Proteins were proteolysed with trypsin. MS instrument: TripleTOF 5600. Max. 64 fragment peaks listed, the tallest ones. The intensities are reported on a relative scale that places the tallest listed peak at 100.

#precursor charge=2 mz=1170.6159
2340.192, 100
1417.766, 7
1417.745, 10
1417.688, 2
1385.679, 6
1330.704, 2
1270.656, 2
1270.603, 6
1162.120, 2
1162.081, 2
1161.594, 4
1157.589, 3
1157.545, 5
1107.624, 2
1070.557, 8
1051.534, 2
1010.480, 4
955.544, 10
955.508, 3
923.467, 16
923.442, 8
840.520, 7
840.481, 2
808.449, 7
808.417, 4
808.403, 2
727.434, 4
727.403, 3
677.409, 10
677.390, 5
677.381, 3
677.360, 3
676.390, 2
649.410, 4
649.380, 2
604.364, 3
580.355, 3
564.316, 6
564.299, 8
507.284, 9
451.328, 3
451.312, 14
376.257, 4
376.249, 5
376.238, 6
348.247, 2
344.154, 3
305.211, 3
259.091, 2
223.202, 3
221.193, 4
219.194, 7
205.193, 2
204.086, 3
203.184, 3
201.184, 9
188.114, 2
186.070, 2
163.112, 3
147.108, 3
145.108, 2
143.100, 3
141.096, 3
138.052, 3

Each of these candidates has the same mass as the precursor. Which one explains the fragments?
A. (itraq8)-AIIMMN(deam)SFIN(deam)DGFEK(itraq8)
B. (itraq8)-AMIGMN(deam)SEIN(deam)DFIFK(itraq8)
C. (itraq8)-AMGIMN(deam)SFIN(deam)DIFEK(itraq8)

Answer C: (itraq8)-AMGIMN(deam)SFIN(deam)DIFEK(itraq8).

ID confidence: 0.99
Matched peaks:
451.312,y1
580.355,y2
727.434,y3
840.520,y4
955.544,y5
1070.557,y6
1330.704,y8
1417.745,y9
376.249,b1
507.284,b2
564.316,b3
677.390,b4
808.449,b5
923.467,b6
1010.480,b7
1157.545,b8
1270.656,b9
1385.679,b10
1161.594,precursor-18^2
1162.081,precursor-17^2
2340.192,precursor
305.211,intact tag